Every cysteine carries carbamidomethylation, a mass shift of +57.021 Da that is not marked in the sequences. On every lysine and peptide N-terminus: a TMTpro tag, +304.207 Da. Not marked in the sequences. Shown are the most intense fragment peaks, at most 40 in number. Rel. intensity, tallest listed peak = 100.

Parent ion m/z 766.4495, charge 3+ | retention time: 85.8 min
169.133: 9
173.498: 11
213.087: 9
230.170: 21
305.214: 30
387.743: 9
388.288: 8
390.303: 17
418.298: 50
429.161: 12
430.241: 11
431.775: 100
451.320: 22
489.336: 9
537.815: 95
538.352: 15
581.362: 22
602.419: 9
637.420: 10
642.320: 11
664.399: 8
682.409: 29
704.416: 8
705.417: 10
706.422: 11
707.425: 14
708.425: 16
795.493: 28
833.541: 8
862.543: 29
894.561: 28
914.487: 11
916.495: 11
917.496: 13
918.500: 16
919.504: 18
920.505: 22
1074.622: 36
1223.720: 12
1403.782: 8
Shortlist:
1. LYTLVLTDPDAPSRK (98%)
Modified residues: only the fixed ones
Calculated monoisotopic mass: 2296.3288 Da
Mass error: -0.9 ppm
Intensity explained: 67%
Bonds covered: 8 of 14
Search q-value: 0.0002
Source protein: Phosphatidylethanolamine-binding protein 1 (Pebp1, P31044)
Protein positions: 63-77
Neutral mass: 2296.327 Da
Residues the ladder does not order: L6-D8, P9-D10, A11-R14
Ion assignments: y1+ 451.320 | y5+ 862.543 | y5++ 431.775 | y7+ 1074.622 | y7++ 537.815 | y10+ 1403.782 | b1+ 418.298 | b2+ 581.362 | b3+ 682.409 | b4+ 795.493 | b5+ 894.561 | b8+ 1223.720 | y4-NH3++ 387.743 | b3-H2O+ 664.399 | a1+ 390.303 | internal-DP 213.087 | internal-TDPD 429.161 | cleaved tag 305.214

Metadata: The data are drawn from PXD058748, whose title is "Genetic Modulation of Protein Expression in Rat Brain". Sample source (organism): Rattus norvegicus. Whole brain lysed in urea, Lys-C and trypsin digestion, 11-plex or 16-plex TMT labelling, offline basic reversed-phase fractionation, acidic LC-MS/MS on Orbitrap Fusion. Sample conditions: material: whole brain. Peptides were produced with trypsin as the protease. The instrument was Orbitrap Fusion, and the fragmentation method was HCD.